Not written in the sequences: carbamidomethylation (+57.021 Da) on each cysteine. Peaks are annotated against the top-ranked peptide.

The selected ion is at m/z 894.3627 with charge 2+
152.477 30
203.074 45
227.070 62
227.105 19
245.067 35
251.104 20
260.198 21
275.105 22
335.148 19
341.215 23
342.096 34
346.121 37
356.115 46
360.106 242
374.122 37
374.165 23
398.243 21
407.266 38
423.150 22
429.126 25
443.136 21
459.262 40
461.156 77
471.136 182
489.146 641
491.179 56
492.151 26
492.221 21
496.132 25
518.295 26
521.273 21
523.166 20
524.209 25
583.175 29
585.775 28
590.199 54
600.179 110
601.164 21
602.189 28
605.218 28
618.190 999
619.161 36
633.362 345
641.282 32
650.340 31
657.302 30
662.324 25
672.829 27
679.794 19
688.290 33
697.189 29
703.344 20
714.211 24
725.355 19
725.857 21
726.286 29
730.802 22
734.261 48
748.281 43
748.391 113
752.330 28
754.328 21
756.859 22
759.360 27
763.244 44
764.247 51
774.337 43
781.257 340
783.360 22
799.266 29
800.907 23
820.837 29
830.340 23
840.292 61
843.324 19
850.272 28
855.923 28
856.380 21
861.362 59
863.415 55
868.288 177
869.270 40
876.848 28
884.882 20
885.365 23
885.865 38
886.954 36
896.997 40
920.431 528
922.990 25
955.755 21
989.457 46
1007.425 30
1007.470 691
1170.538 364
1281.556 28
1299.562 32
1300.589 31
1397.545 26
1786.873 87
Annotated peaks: {"227.07": "b2-H2O", "227.11": "int(PE)", "251.10": "int(YS)", "260.20": "y2", "342.10": "b3-H2O", "360.11": "b3", "374.12": "int(DEE)", "407.27": "y3", "423.15": "int(YSGD)", "461.16": "a4", "471.14": "b4-H2O", "489.15": "b4", "518.30": "y4-H2O", "585.78": "y10++", "590.20": "a5", "600.18": "b5-H2O", "618.19": "b5", "633.36": "y5", "641.28": "y11-H2O++", "748.39": "y6", "763.24": "b6-H2O", "781.26": "b6", "820.84": "y14-H2O++", "840.29": "a7", "850.27": "b7-H2O", "863.42": "y7", "868.29": "b7", "885.37": "p-H2O++", "885.87": "p-H2O++ M+1", "920.43": "y8", "989.46": "y9-H2O", "1007.47": "y9", "1170.54": "y10", "1281.56": "y11-H2O", "1299.56": "y11"}
Sequence: (ac)-SDDEEYSGDDPEFIK
Probability: 99%
Mods: acetylation on the N-terminus | Theoretical neutral mass: 1786.7057 Da | Precursor error: +2.9 ppm | Matched intensity: 74% | Bonds covered: 10 of 14 | Observed mass: 1786.711 Da

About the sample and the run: The digesting enzyme was trypsin. Run on timsTOF Pro.